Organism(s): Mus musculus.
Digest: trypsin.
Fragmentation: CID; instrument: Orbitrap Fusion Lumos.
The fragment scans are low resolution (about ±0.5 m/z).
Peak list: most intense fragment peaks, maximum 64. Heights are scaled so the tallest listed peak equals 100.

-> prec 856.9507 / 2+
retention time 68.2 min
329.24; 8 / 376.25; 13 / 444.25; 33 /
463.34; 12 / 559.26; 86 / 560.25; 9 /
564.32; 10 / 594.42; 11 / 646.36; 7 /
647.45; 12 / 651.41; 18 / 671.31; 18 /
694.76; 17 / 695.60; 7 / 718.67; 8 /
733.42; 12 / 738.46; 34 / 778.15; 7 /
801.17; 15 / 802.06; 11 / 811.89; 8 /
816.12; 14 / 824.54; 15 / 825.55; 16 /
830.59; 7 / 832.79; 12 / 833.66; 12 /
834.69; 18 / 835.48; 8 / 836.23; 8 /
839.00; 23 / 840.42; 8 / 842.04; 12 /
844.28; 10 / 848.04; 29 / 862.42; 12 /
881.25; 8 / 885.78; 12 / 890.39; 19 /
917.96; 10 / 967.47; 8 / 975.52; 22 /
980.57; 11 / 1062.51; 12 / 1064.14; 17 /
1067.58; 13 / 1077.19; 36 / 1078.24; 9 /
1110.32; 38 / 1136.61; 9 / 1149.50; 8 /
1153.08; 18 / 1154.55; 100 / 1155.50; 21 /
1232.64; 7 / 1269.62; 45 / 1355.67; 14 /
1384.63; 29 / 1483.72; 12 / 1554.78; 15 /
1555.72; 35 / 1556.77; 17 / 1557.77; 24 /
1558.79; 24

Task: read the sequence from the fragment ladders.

For precursor m/z 856.9507 and charge 2+: neutral mass 1711.887 Da.

y series, C-terminal residue first, counted from water plus a proton (19.018):
y1 376.25: +357.23 = K(+229.16)
y2 463.34: +87.09 = S
y3 564.32: +100.98 = T
y4 651.41: +87.09 = S
y5 738.46: +87.05 = S
y7 980.57: +242.11 = a gap that fits E + L/I, or N + Q (order open)
y8 1067.58: +87.01 = S
y9 1154.55: +86.97 = S
y10 1269.62: +115.07 = D
y11 1384.63: +115.01 = D
From the last y ion to the intact peptide (MH+): 328.26 = V with the terminal +229.16

b ladder, read from the N-terminal end, beginning with a proton (1.007):
b1 329.24: +328.23 = V with the terminal +229.16
b2 444.25: +115.01 = D
b3 559.26: +115.01 = D
b4 646.36: +87.10 = S
b5 733.42: +87.06 = S
b6 862.42: +129.00 = E
b7 975.52: +113.10 = L/I
b8 1062.51: +86.99 = S
b9 1149.50: +86.99 = S
Remaining mass between the last b ion and MH+ - H2O: 545.38 = a gap of unknown composition

[+229.1629]-VDDSSELSSTSK[+229.1629] matches; calculated mass 1711.888 Da. These steps cannot tell L from I.

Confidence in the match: 99%
Peak labels:
329.24  b1
376.25  y1
444.25  b2
463.34  y2
559.26  b3
560.25  b3 13C
564.32  y3
646.36  b4
651.41  y4
733.42  b5
738.46  y5
844.28  b6-18
848.04  prec-18^2
862.42  b6
975.52  b7
980.57  y7
1062.51  b8
1067.58  y8
1136.61  y9-18
1149.50  b9
1154.55  y9
1155.50  y9 13C
1232.64  b10-18
1269.62  y10
1384.63  y11